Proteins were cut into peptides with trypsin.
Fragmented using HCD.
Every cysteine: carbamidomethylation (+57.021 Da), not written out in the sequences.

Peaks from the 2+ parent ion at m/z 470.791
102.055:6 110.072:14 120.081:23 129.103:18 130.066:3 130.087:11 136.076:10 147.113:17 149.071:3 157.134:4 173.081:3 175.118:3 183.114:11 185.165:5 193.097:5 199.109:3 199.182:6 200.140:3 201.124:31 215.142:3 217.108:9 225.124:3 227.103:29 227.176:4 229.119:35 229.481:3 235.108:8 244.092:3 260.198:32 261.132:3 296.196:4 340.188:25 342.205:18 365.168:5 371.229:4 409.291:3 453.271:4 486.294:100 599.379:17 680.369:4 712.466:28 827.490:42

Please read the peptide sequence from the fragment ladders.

Precursor: m/z 470.791; charge: 2+; neutral mass: 939.567 Da.

Reading from the C-terminal end, the y series starts at water plus a proton (19.018):
y1 147.113: +128.095 = K
y2 260.198: +113.085 = L/I
y4 486.294: +226.096 = a gap, perhaps E + P
y5 599.379: +113.085 = L/I
y6 712.466: +113.087 = L/I
y7 827.490: +115.024 = D
The last y ion falls 113.08 short of MH+, which corresponds to L/I

b series, N-terminal residue first, counted from a proton (1.007):
b2 229.119: +228.112 = a gap, perhaps D + L/I, or E + V, or M + P
b3 342.205: +113.086 = L/I

Putting the steps together: LDLL(226.096 Da)LK. This is not a full sequence. Each L may be isoleucine.

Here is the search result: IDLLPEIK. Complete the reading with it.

- PE: calculated 226.095, observed 226.096
The peptide's calculated mass is 939.564 Da.

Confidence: 99%
Fragment ions:
147.11,y(1) +K
260.20,y(2) +I
486.29,y(4) +PE
599.38,y(5) +L
712.47,y(6) +L
827.49,y(7) +D
229.12,b(2) +ID
342.21,b(3) +L
129.10,y(1)-H2O
130.09,y(1)-NH3
371.23,y(3)-H2O
201.12,a(2)
199.11,int(PE-CO)
199.18,int(LL-CO)
227.10,int(PE)
227.18,int(LL)
340.19,int(LPE)
453.27,int(LLPE)
102.06,Imm-E